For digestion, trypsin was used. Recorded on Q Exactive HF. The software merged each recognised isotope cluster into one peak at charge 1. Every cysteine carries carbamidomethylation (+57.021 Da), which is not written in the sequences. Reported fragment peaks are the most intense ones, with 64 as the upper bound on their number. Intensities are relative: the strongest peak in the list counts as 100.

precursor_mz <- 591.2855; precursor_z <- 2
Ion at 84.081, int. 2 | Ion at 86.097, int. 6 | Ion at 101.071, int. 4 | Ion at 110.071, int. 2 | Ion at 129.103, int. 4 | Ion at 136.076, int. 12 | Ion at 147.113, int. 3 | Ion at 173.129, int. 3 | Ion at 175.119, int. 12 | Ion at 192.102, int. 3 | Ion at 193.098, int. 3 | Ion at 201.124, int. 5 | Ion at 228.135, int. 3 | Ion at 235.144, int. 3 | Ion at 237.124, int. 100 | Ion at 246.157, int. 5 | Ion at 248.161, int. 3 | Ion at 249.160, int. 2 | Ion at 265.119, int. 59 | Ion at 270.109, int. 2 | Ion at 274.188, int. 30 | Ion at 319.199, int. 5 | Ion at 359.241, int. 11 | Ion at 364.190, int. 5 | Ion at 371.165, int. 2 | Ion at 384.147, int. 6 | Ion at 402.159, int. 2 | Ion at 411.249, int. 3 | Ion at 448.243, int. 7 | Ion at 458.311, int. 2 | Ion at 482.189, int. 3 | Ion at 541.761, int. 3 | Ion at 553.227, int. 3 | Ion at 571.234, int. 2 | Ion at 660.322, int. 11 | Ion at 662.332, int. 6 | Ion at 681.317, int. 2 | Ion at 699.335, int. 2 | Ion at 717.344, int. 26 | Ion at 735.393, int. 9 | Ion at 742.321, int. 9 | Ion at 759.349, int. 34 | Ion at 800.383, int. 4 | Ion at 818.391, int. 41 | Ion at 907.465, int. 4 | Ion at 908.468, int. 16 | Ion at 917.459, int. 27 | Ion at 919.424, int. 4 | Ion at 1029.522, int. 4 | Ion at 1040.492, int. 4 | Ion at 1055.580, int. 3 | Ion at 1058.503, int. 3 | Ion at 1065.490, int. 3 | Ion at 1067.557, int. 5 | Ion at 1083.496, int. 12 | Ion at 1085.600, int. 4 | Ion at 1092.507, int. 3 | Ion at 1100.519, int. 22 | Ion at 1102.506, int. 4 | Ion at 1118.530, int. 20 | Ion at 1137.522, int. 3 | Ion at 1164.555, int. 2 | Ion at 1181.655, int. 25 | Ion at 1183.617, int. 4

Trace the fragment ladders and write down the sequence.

Precursor m/z 591.2855 at 2+ works out to 1180.556 Da neutral mass.

y series | from C-terminus | start H2O + H+ (19.018):
y1 147.113: +128.095 = K
y2 248.161: +101.048 = T
y3 319.199: +71.038 = A
y4 448.243: +129.044 = E
y6 660.322: +212.079 = perhaps D + P (order unknown)
y7 717.344: +57.022 = G
y8 818.391: +101.047 = T
y9 917.459: +99.068 = V
Mass difference, last y ion to MH+: 264.10 = perhaps T + Y (order unknown)

Reading from the N-terminal end, the b series starts at a proton (1.007):
b2 265.119: +264.112 = perhaps T + Y (order unknown)
b3 364.190: +99.071 = V

Combined: <gap 264.112>VTG<gap 212.079>EATK. These steps give only the mass of each gap.

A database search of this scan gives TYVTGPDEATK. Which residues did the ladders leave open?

264.112 = TY (calculated 264.111)
212.079 = PD (calculated 212.080)
Whole peptide: calculated 1180.561 Da, measured 1180.556.

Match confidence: 99%
Interpreted peaks: a2 = 237.124 | b2 = 265.119 | y8 = 818.391 | y9 = 917.459 | y7 = 717.344 | imm. Y = 136.076 | y6 = 660.322 | y4 = 448.243 | VT internal = 201.124 | y3 = 319.199 | b3 = 364.190 | y8-H2O = 800.383 | y1-H2O = 129.103 | y2 = 248.161 | y1 = 147.113 | VT-CO internal = 173.129 | GPD internal = 270.109 | imm. K-NH3 = 84.081 | y7-H2O = 699.335